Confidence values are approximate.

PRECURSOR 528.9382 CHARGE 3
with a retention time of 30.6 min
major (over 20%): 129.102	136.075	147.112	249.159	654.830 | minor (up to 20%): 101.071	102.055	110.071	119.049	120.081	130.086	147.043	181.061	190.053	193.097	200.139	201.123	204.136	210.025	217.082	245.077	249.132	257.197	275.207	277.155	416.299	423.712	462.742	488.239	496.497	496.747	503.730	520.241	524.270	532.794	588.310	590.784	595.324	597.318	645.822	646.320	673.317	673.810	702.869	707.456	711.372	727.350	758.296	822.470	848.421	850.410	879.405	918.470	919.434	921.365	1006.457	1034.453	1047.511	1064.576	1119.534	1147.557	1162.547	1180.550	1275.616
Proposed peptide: YIDENQDRYIKK
Posterior probability: 0.99
Measured neutral mass: 1583.793 Da | Order not fixed by the main ion series: N5-D7, Y9-I10
Interpreted peaks: 147.112 y1 +K; 275.207 y2 +K; 707.456 y5 +RYI; 1064.576 y8 +NQD; 532.794 y8^2; 597.318 y9^2 +E; 654.830 y10^2 +D; 711.372 y11^2 +I; 277.155 b2 +YI; 1034.453 b8; 129.102 y1-18; 130.086 y1-17; 257.197 y2-18; 588.310 y9-18^2; 645.822 y10-18^2; 646.320 y10-17^2; 249.159 a2; 1006.457 a8; 217.082 int DE-28; 245.077 int DE; 101.071 imm. Q; 102.055 imm. E; 136.075 imm. Y

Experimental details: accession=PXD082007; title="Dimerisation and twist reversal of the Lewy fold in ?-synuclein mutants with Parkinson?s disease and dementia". This sample is of Homo sapiens origin. Experimental condition: material: brain; extract: sarkosyl-insoluble fraction; clinical group: Parkinson's disease; method: label-free LC-MS/MS, Q Exactive Plus. Enzyme used for proteolysis: trypsin. The experiment used HCD for fragmentation.